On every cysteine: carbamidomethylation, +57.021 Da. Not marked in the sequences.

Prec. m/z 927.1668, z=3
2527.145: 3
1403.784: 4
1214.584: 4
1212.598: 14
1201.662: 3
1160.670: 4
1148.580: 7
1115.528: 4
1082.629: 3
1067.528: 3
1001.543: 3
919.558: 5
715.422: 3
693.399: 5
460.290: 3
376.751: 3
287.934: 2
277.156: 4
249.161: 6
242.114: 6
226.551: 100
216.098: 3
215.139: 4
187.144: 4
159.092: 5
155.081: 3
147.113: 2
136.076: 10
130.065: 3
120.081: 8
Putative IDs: {"YLPPATQVVLLSATLPYDVLEM(ox)TTK": "possible"}
Neutral mass: 2778.479 Da
Identified fragments:
2527.145: 3 <n/a>
1403.784: 4 <n/a>
1214.584: 4 <n/a>
1212.598: 14 <y10>
1201.662: 3 <n/a>
1160.670: 4 <n/a>
1148.580: 7 <n/a>
1115.528: 4 <y9>
1082.629: 3 <b10>
1067.528: 3 <n/a>
1001.543: 3 <n/a>
919.558: 5 <n/a>
715.422: 3 <n/a>
693.399: 5 <n/a>
460.290: 3 <n/a>
376.751: 3 <n/a>
287.934: 2 <n/a>
277.156: 4 <b2>
249.161: 6 <a2>
242.114: 6 <n/a>
226.551: 100 <n/a>
216.098: 3 <n/a>
215.139: 4 <n/a>
187.144: 4 <n/a>
159.092: 5 <n/a>
155.081: 3 <n/a>
147.113: 2 <y1>
136.076: 10 <Y immonium>
130.065: 3 <n/a>
120.081: 8 <n/a>

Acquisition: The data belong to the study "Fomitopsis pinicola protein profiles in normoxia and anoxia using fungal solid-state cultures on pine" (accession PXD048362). Sample organism: Fomitopsis pinicola. The proteins were cleaved with trypsin. Data were collected on Orbitrap Exploris 480.